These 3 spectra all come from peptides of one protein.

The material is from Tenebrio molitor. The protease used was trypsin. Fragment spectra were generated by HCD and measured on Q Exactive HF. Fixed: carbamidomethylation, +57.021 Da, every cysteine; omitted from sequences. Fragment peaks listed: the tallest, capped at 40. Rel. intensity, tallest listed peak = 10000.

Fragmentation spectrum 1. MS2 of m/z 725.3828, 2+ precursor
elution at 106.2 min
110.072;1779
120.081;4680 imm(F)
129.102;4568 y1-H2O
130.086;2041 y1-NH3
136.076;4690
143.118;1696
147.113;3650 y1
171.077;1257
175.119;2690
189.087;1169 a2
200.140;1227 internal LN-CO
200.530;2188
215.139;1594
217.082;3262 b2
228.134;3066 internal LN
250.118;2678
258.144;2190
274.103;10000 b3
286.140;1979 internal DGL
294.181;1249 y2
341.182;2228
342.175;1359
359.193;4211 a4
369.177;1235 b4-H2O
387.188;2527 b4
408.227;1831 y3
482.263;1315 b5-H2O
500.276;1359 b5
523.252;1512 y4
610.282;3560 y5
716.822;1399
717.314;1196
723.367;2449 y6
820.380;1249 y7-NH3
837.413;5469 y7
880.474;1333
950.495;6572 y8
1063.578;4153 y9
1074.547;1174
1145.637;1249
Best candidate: TDGLLLNLSDNFK
Posterior probability: 99%

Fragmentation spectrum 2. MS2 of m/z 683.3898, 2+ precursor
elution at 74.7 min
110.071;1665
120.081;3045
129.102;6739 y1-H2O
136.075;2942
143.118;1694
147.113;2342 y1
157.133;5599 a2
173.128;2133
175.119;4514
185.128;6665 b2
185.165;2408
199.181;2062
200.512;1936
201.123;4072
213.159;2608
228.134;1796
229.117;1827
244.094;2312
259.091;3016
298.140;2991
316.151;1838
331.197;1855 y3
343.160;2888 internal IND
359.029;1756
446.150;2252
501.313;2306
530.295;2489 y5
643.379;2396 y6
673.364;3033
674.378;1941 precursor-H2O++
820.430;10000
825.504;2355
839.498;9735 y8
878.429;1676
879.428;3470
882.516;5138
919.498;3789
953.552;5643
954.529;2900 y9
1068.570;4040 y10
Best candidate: ALINDPVLAQSPK
Posterior probability: 99%
Likely also present: SDNEVFQEALGR, 2+, precursor 682.83. Ions: y1 = 175.119; b4 = 446.150; y6 = 673.364; y7 = 820.430; y8 = 919.498

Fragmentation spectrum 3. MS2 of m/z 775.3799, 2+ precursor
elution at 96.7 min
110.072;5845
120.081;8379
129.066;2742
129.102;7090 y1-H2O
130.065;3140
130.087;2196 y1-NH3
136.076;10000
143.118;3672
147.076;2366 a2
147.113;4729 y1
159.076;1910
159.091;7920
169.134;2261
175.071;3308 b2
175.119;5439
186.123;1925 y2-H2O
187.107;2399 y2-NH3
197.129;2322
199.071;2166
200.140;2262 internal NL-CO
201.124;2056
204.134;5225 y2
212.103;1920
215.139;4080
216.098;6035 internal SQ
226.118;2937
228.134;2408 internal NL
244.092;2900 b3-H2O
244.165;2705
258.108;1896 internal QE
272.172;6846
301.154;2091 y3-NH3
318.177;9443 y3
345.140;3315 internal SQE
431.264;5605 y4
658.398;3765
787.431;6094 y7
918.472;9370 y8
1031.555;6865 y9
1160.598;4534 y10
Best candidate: SSSQELMENLLNGK
Posterior probability: 99%

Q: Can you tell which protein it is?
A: Uncharacterized protein (GEV33_008585, A0A8J6LHY3).

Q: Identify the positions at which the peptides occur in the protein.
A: TDGLLLNLSDNFK (264-276), ALINDPVLAQSPK (657-669), SSSQELMENLLNGK (710-723).

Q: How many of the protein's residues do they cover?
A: Residues covered: 40; residues in the protein: 1277; coverage: 3%.